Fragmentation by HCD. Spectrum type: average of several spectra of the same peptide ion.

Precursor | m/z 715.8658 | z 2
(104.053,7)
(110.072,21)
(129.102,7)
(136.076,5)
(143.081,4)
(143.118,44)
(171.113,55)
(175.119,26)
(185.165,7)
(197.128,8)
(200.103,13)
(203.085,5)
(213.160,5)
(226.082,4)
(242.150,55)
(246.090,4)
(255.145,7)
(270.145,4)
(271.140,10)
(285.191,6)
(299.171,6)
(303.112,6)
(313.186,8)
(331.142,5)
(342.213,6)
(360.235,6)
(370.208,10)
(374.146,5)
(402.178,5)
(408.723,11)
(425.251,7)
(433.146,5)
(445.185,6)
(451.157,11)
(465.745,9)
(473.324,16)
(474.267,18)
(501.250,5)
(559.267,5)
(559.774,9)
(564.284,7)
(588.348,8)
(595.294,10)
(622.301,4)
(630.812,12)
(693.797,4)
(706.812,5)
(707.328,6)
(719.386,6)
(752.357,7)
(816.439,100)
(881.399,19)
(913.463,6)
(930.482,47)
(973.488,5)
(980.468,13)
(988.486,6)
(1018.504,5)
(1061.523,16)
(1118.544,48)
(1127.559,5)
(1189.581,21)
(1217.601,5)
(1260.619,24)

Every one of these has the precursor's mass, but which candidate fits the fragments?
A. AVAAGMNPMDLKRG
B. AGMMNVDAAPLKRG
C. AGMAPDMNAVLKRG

Answer: A
Totals of matched b and y ions: 20 for A, 2 for B and 3 for C.

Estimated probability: 0.99
Fragment matches:
  816.439 y7
  242.150 b3
  171.113 b2
  1118.544 y10
  930.482 y8
  143.118 a2
  1260.619 y12
  1189.581 y11
  473.324 y4
  1061.523 y9
  200.103 AAG internal
  630.812 y12²⁺
  408.723 y7²⁺
  595.294 y11²⁺
  370.208 b5
  559.774 y10²⁺
  465.745 y8²⁺
  588.348 y5
  313.186 b4
  104.053 immonium M
  285.191 a4
  719.386 y6
  303.112 GMN internal
  913.463 y8-NH3
  360.235 y3
  299.171 VAAG internal
  342.213 a5
  374.146 AGMN internal
  331.142 AAGM internal
  501.250 b6
  622.301 y12-NH3²⁺
  246.090 MN internal
  143.081 AA internal